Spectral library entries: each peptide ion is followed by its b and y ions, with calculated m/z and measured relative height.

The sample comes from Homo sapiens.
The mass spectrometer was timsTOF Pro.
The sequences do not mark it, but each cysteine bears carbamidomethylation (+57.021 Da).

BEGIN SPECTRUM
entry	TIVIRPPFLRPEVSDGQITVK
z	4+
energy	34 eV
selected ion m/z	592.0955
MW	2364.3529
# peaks
586.8115(53) = y11²⁺
645.3930(33) = y6
710.4272(21) = b12²⁺
721.4041(51) = y13²⁺
760.4199(32) = y7
847.4520(58) = y8
889.5016(36) = b16²⁺
891.9911(76) = y16²⁺
946.5204(34) = y9
953.5309(100) = b17²⁺
1010.0729(56) = b18²⁺
END SPECTRUM

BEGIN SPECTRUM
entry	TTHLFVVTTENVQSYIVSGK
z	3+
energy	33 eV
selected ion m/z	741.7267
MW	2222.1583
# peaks
203.1026(51) = b2
291.1663(85) = y3
377.2107(52) = y7²⁺
390.2347(51) = y4
453.2456(11) = b4
503.3188(60) = y5
565.2980(64) = b10²⁺
600.3140(100) = b5
612.3170(83) = y11²⁺
622.3195(54) = b11²⁺
666.3821(49) = y6
671.8537(62) = b12²⁺
699.3824(41) = b6
713.3646(59) = y13²⁺
753.4141(54) = y7
798.4509(34) = b7
860.9307(55) = b15²⁺
881.4727(73) = y8
899.4985(28) = b8
980.5411(48) = y9
1000.5462(33) = b9
1094.5841(28) = y10
1129.5887(70) = b10
1243.6317(72) = b11
1425.7220(23) = y13
1524.7904(13) = y14
END SPECTRUM

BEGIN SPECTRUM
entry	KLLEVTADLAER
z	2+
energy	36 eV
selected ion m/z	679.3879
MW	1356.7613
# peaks
355.2704(47) = b3
375.1987(34) = y3
484.3130(18) = b4
488.2827(20) = y4
583.3813(46) = b5
603.3097(21) = y5
674.3468(72) = y6
684.4291(26) = b6
775.3945(100) = y7
870.4931(33) = b8
874.4629(84) = y8
1003.5055(84) = y9
1116.5895(60) = y10
1229.6736(22) = y11
END SPECTRUM

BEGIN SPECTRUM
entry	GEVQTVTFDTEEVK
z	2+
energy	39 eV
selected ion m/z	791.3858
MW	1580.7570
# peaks
286.1397(26) = b3
375.2238(47) = y3
414.1983(32) = b4
515.2460(29) = b5
605.3141(34) = y5
614.3144(39) = b6
715.3621(29) = b7
720.3410(28) = y6
862.4305(25) = b8
867.4094(27) = y7
968.4571(100) = y8
1067.5255(27) = y9
1078.5051(43) = b10
1168.5732(37) = y10
1296.6318(45) = y11
END SPECTRUM

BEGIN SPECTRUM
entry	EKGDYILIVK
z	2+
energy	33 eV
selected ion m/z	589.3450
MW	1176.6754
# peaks
258.1448(34) = b2
315.1663(70) = b3
359.2653(100) = y3
430.1932(48) = b4
472.3493(72) = y4
585.4334(40) = y5
593.2566(36) = b5
706.3406(84) = b6
748.4968(50) = y6
819.4247(40) = b7
863.5237(53) = y7
920.5452(86) = y8
932.5088(38) = b8
1031.5771(42) = b9
1048.6401(24) = y9
END SPECTRUM

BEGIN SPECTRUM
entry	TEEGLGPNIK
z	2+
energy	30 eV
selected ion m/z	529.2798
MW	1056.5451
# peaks
231.0975(58) = b2
360.1401(35) = b3
417.1616(72) = b4
471.2926(100) = y4
528.3140(53) = y5
641.3981(62) = y6
684.3199(60) = b7
698.4196(39) = y7
798.3629(65) = b8
827.4622(84) = y8
956.5048(94) = y9
END SPECTRUM

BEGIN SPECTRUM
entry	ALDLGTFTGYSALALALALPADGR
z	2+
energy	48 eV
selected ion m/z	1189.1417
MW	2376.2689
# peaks
300.1554(52) = b3
347.1674(52) = y3
515.2573(47) = y5
628.3413(100) = y6
699.3784(69) = y7
718.3770(67) = b7
819.4247(73) = b8
876.4462(27) = b9
883.4996(92) = y9
996.5837(57) = y10
1039.5095(46) = b10
1067.6207(23) = y11
1180.7048(93) = y12
END SPECTRUM

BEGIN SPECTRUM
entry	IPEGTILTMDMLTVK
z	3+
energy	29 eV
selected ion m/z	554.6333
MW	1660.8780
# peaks
347.2289(100) = y3
460.3130(83) = y4
498.2558(68) = b5
591.3535(40) = y5
611.3399(49) = b6
706.3804(70) = y6
724.4240(70) = b7
825.4716(28) = b8
837.4209(80) = y7
938.4686(37) = y8
956.5121(26) = b9
1071.5391(30) = b10
END SPECTRUM

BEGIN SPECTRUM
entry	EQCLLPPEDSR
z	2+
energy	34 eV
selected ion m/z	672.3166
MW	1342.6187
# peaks
531.2231(31) = b4
700.3260(100) = y6
813.4101(22) = y7
838.4128(51) = b7
926.4942(41) = y8
967.4553(21) = b8
1086.5248(23) = y9
END SPECTRUM

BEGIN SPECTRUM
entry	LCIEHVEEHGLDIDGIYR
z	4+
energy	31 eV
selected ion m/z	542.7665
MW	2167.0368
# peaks
274.1220(34) = b2
508.2878(100) = y4
511.2693(84) = y9²⁺
574.2637(46) = b9²⁺
623.3148(32) = y5
653.3076(90) = b5
659.3165(61) = b11²⁺
716.8299(6) = b12²⁺
736.3988(59) = y6
752.3760(64) = b6
758.3755(57) = y13²⁺
773.3719(36) = b13²⁺
851.4258(51) = y7
891.4263(60) = y15²⁺
964.5098(32) = y8
1010.4612(64) = b8
1021.5313(69) = y9
END SPECTRUM

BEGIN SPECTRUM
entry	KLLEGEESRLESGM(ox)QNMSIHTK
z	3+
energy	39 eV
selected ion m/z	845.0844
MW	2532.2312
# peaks
355.2704(38) = b3
385.2194(40) = y3
484.3130(62) = b4
498.3035(49) = y4
585.3355(51) = y5
625.2868(100) = y11²⁺
670.3770(78) = b6
689.8081(60) = y12²⁺
716.3760(65) = y6
799.4196(46) = b7
830.4189(39) = y7
886.4517(44) = b8
1146.5333(24) = y20²⁺
1162.5343(67) = y10
1249.5664(37) = y11
1378.6090(35) = y12
END SPECTRUM

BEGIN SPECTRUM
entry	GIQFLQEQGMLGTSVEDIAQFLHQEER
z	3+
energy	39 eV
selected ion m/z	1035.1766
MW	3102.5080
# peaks
446.2398(100) = b4
559.3239(63) = b5
816.4250(59) = b7
929.9501(58) = y16²⁺
1080.5232(47) = y19²⁺
1144.5524(50) = y20²⁺
1209.0737(52) = y21²⁺
1245.6296(9) = b11
1273.1030(19) = y22²⁺
END SPECTRUM